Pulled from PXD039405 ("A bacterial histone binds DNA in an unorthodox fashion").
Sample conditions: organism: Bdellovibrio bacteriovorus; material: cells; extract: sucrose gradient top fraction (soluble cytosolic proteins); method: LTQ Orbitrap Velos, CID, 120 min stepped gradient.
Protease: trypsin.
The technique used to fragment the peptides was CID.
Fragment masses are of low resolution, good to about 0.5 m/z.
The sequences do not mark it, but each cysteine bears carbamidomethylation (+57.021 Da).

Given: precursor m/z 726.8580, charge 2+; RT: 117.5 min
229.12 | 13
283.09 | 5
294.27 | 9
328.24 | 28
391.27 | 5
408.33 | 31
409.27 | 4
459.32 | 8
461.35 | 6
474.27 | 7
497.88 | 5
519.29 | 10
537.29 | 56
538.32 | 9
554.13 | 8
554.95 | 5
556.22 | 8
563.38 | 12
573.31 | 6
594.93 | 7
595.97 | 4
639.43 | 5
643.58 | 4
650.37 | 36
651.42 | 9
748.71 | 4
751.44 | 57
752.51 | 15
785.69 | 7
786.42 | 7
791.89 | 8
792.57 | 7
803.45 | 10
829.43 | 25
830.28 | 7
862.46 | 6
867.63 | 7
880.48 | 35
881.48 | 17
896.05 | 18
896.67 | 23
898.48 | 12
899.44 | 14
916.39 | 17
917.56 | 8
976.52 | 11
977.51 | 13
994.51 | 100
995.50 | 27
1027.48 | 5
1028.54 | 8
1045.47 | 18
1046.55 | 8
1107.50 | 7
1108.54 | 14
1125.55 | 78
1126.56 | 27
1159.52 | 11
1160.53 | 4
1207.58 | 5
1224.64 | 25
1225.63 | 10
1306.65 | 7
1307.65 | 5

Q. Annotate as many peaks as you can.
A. y2+ +FK = 294.27, y3+ +N = 408.33, y4+ +E = 537.29, y5+ +L = 650.37, y6+ +T = 751.44, y7+ +E = 880.48, y8+ +N = 994.51, y8++ = 497.88, y9+ +M = 1125.55, y9++ = 563.38, y10+ +V = 1224.64, b2+ +DI = 229.12, b3+ +V = 328.24, b4+ +M = 459.32, b5+ +N = 573.31, b7+ +ET = 803.45, b8+ +L = 916.39, b9+ +E = 1045.47, b10+ +N = 1159.52, b11+ +F = 1306.65, y3-NH3+ = 391.27, y4-H2O+ = 519.29, y7-H2O+ = 862.46, y8-H2O+ = 976.52, y8-NH3+ = 977.51, y9-H2O+ = 1107.50, y9-NH3+ = 1108.54, y10-NH3+ = 1207.58, b5-NH3+ = 556.22, b7-NH3+ = 786.42, b8-H2O+ = 898.48, b8-NH3+ = 899.44, b9-H2O+ = 1027.48, b9-NH3+ = 1028.54, y3+ 13C = 409.27, y4+ 13C = 538.32, y5+ 13C = 651.42, y6+ 13C = 752.51, y7+ 13C = 881.48, b8+ 13C = 917.56, y8+ 13C = 995.50, b9+ 13C = 1046.55, y9+ 13C = 1126.56, b10+ 13C = 1160.53, y10+ 13C = 1225.63, b11+ 13C = 1307.65

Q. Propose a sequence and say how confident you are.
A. DIVMNETLENFK [99%]

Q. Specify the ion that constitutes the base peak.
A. The peak at m/z 994.51 is assigned to y8+, which represents the last 8 residues (NETLENFK), charge 1+.

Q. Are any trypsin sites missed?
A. Zero.

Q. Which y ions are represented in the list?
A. y2, y3, y4, y5, y6, y7, y8, y9 and y10.